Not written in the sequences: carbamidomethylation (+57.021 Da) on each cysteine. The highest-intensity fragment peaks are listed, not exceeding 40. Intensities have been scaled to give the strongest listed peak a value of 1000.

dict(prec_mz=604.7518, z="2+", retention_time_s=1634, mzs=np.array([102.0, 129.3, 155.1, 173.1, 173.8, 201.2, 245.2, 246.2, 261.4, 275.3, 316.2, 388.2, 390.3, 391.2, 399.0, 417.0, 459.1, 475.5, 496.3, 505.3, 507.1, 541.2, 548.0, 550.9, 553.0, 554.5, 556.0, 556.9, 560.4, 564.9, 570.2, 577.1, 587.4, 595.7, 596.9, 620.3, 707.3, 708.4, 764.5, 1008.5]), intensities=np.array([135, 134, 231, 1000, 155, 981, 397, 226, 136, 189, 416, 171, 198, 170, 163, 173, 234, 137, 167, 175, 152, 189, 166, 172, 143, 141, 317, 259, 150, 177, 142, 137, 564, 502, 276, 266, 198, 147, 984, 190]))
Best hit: AEDEGSTEEGGK (prob. 99%)
Mods: none | Molecular formula: C46H73N13O25 | Calculated mass: 1207.4841 Da | Intensity explained: 46% | Protein match: Transcription elongation factor A protein-like 5 (Tceal5, Q8CCT4) | Location: 18-29 | Precursor neutral mass: 1207.489 Da
Peak identities:
129.3: y1-H2O
173.1: a2
201.2: b2
261.4: y3
316.2: b3
390.3: y4
595.7: precursor-H2O++
620.3: y6
707.3: y7
764.5: y8
1008.5: y10

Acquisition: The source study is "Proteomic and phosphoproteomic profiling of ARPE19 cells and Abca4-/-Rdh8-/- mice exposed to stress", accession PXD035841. The study's record names Homo sapiens and Mus musculus. Sample details: genotype: Abca4-/-Rdh8-/- double knockout; material: retina. The protein sample was treated with trypsin for digestion. Measured on Orbitrap Fusion Lumos (HCD). Fragment m/z values are accurate only to about 0.5.